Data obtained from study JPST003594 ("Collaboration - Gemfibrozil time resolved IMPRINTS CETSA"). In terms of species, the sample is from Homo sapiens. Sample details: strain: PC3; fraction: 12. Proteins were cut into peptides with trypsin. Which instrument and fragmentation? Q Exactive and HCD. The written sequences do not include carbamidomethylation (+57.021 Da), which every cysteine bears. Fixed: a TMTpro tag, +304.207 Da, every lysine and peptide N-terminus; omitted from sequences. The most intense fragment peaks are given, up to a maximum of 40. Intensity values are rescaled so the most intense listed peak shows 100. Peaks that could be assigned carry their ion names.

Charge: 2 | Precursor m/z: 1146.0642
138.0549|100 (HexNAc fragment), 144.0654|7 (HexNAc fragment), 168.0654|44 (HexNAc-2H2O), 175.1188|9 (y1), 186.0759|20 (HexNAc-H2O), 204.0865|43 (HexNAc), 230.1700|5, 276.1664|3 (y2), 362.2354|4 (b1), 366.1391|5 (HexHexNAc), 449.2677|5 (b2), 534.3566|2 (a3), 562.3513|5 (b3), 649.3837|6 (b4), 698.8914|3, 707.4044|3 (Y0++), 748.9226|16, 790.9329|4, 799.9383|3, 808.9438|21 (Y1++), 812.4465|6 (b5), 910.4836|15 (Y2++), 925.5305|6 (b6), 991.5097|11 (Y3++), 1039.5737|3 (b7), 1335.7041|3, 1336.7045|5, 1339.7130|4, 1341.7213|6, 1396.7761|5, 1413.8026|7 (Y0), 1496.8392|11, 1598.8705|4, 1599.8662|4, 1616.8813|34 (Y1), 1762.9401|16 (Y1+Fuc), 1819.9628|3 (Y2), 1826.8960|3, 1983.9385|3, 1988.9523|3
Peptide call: GSLSYLN[+876.3223]VTR picked at isotope +1 [good, 90%]
Formula: C90[13C]7H161N17[15N]2O43
Intensity explained: 82%
Bond coverage: 9 of 9
Protein: Cathepsin D (CTSD, P07339)
Species: Homo sapiens